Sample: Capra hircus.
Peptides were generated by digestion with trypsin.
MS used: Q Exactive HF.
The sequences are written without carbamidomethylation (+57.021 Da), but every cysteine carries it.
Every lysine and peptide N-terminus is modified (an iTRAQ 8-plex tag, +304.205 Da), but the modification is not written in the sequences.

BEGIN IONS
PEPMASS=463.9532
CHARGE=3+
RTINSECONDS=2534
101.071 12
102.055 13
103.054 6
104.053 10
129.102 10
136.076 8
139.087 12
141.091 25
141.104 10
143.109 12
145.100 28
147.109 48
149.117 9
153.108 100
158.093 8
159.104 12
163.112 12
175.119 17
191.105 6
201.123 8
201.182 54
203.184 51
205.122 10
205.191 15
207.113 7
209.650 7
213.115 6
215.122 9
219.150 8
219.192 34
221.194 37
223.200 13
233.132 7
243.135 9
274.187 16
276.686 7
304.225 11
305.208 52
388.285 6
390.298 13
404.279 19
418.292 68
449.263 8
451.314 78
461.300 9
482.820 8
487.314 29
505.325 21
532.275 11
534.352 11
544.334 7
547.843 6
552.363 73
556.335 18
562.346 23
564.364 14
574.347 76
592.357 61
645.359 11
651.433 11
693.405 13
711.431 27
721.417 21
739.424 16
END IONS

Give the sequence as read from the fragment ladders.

The precursor at m/z 463.9532 with charge 3+ has a neutral mass of 1388.838 Da.

Starting from water plus a proton (19.018), the y series reads from the C-terminus:
y1 451.314: +432.296 = K(+304.21)
y2 552.363: +101.049 = T
y3 651.433: +99.070 = V
Last y -> MH+ (whole peptide): 738.41 = a gap of unknown composition

The b ions, taken from the N-terminus, build up from a proton (1.007):
b1 418.292: +417.285 = L/I with the terminal +304.21
b2 505.325: +87.033 = S
b3 592.357: +87.032 = S
b4 739.424: +147.067 = F
Delta (MH+ - H2O - last b): 632.41 = a gap of unknown composition

The matched peptide is LSSFVTK, calculated mass 1388.849 Da. The masses do not tell L from I, so that choice is not read from the ladders.

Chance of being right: 0.99
Explained peaks:
451.31,y1
552.36,y2
276.69,y2(2+)
651.43,y3
418.29,b1
505.33,b2
592.36,b3
739.42,b4
534.35,y2-H2O
487.31,b2-H2O
574.35,b3-H2O
721.42,b4-H2O
390.30,a1
564.36,a3
711.43,a4
305.21,tag ion